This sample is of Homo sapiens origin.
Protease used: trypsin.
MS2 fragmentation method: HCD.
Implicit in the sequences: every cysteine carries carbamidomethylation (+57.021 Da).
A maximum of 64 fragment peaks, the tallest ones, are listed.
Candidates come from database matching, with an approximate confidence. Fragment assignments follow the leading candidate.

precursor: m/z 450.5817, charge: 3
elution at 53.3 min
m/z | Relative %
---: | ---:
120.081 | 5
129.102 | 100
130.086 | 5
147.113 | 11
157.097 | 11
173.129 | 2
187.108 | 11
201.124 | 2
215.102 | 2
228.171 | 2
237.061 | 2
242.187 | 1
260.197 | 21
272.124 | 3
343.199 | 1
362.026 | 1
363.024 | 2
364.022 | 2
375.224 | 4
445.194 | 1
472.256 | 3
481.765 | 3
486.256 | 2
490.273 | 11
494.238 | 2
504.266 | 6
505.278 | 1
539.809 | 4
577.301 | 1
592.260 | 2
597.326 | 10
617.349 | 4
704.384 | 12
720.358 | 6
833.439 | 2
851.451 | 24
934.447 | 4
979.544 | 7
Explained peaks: y1 +K at 147.113; y2 +L at 260.197; y3 +D at 375.224; y4 +E at 504.266; y5 +I at 617.349; y6 +S at 704.384; y7 +F at 851.451; y8 +K at 979.544; y8^2 at 490.273; y9^2 +V at 539.809; y10^2 +D at 597.326; b2 +GV at 157.097; b3 +D at 272.124; y1-NH3 at 130.086; y2-H2O at 242.187; y4-H2O at 486.256; y7-H2O at 833.439; y8-NH3^2 at 481.765; a2 at 129.102; int SI-CO at 173.129; int VD-CO at 187.108; int SI at 201.124; int VD at 215.102; int VK at 228.171; int DVK at 343.199; int SIED at 445.194; Imm-F at 120.081
Best candidate: GVDVKFSIEDLK, high, 99%
Molecular formula: C61H100N14O20; Mass error: -0.4 ppm; Bond coverage: 10 of 11; Source protein: Thymocyte nuclear protein 1 (THYN1, Q9P016); Organism: Homo sapiens